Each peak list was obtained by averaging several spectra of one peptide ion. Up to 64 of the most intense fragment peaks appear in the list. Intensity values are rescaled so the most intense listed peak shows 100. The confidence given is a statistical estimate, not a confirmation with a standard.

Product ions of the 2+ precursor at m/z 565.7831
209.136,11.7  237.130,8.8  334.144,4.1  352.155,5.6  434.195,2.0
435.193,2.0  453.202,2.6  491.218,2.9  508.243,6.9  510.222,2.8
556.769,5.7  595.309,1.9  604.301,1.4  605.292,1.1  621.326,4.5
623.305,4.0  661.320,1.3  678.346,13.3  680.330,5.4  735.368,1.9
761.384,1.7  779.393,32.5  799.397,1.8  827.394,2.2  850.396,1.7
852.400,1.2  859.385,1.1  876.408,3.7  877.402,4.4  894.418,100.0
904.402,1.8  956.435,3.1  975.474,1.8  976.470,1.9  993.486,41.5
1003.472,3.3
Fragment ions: 508.243 is y4, 621.326 is y5 +L, 678.346 is y6 +G, 779.393 is y7 +T, 894.418 is y8 +D, 993.486 is y9 +V, 237.130 is b2 +HV, 352.155 is b3 +D, 453.202 is b4 +T, 510.222 is b5 +G, 623.305 is b6 +L, 680.330 is b7 +G, 827.394 is b8 +F, 956.435 is b9 +E, 434.195 is y3-NH3, 491.218 is y4-NH3, 604.301 is y5-NH3, 661.320 is y6-NH3, 761.384 is y7-H2O, 876.408 is y8-H2O, 975.474 is y9-H2O, 334.144 is b3-H2O, 435.193 is b4-H2O, 605.292 is b6-H2O, 209.136 is a2, 595.309 is a6, 799.397 is a8, 556.769 is precursor-H2O++, 976.470 is y9-H2O 13C
Suggested sequence: HVDTGLGFER
Estimated probability: 99%
Mods: none; Explained intensity: 95%; Backbone bonds with an ion: 9 of 9

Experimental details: Source organism: Zea mays. Fragmentation was done with CID.